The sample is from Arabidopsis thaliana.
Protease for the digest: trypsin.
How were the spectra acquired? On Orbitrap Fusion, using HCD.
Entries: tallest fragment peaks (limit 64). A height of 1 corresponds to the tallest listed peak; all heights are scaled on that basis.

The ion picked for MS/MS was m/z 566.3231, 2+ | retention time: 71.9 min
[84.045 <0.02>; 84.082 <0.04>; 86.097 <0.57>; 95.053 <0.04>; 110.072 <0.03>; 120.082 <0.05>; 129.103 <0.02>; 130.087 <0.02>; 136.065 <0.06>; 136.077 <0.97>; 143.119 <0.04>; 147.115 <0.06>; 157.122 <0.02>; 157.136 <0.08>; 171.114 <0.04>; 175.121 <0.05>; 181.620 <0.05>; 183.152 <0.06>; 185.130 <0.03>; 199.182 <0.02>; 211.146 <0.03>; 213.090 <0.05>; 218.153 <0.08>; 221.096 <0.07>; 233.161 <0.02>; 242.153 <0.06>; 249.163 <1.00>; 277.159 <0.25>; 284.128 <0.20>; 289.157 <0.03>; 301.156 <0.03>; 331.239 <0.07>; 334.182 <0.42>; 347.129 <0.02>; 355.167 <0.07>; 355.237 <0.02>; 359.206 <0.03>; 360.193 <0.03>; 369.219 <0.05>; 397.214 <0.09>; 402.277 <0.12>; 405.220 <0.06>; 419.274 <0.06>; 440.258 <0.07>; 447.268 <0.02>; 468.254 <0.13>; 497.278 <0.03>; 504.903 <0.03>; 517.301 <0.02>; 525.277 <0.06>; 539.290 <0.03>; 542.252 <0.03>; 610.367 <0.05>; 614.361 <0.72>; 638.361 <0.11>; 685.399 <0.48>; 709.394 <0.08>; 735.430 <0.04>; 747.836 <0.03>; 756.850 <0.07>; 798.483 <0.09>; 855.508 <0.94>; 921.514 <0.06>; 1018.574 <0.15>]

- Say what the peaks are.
  249.163 (a2) | 136.077 (imm Y) | 855.508 (y9) | 614.361 (y6) | 86.097 (imm L/I) | 685.399 (y7) | 334.182 (b3) | 277.159 (b2) | 284.128 (int(APD)) | 1018.574 (y10) | 468.254 (int(PDALA)) | 402.277 (y4) | 397.214 (int(LAPD)) | 798.483 (y8) | 218.153 (y2) | 157.136 (int(LA-28)) | 221.096 (int(YG)) | 331.239 (y3) | 355.167 (int(APDA)) | 419.274 (a4) | 147.115 (y1) | 242.153 (int(GLA)) | 405.220 (int(YGLA)) | 213.090 (int(PD)) | 84.082 (imm K-17) | 171.114 (int(GL)) | 143.119 (int(GL-28)) | 185.130 (int(LA)) | 517.301 (y5) | 130.087 (y1-17) | 129.103 (y1-18) | 447.268 (b4)

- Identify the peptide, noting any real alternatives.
  - LYGLAPDALAK (99%)

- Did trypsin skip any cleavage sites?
  There are none.

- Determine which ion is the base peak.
  m/z 249.163 is due to a2, that is, the first 2 residues (LY), charge 1+, minus CO.